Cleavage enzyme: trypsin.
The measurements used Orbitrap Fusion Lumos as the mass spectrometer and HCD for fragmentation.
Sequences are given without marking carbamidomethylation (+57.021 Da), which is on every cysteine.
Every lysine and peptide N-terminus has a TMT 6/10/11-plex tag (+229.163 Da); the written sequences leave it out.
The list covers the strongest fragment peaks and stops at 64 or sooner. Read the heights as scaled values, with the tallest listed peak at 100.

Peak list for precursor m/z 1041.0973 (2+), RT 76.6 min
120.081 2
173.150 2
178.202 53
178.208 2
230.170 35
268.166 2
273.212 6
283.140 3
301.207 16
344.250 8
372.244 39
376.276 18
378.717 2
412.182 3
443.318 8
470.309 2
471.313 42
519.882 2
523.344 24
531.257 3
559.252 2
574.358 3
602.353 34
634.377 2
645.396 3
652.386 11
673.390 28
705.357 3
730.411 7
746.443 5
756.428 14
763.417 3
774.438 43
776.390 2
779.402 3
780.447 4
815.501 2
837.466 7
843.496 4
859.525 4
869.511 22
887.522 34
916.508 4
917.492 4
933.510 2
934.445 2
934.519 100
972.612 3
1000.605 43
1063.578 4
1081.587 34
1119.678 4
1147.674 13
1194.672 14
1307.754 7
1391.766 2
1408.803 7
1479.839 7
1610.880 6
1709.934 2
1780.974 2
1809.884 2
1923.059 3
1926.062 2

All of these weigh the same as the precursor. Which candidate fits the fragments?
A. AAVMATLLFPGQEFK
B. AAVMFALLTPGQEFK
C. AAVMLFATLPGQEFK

A
b and y ion matches: 23 for A, 15 for B and 15 for C.

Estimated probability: 99%
Interpreted peaks: 120.081 -> imm(F); 230.170 -> cleaved tag; 273.212 -> a1; 283.140 -> PGQ internal; 301.207 -> b1; 344.250 -> a2; 372.244 -> b2; 376.276 -> y1; 412.182 -> PGQE internal; 443.318 -> a3; 471.313 -> b3; 523.344 -> y2; 559.252 -> PGQEF internal; 574.358 -> a4; 602.353 -> b4; 634.377 -> y3-H2O; 645.396 -> a5; 652.386 -> y3; 673.390 -> b5; 746.443 -> a6; 756.428 -> b6-H2O; 763.417 -> y4-NH3; 774.438 -> b6; 780.447 -> y4; 837.466 -> y5; 859.525 -> a7; 869.511 -> b7-H2O; 887.522 -> b7; 916.508 -> y6-H2O; 917.492 -> y6-NH3; 934.519 -> y6; 972.612 -> a8; 1000.605 -> b8; 1063.578 -> y7-H2O; 1081.587 -> y7; 1119.678 -> a9; 1147.674 -> b9; 1194.672 -> y8; 1307.754 -> y9; 1391.766 -> y10-NH3; 1408.803 -> y10; 1479.839 -> y11; 1610.880 -> y12; 1709.934 -> y13; 1780.974 -> y14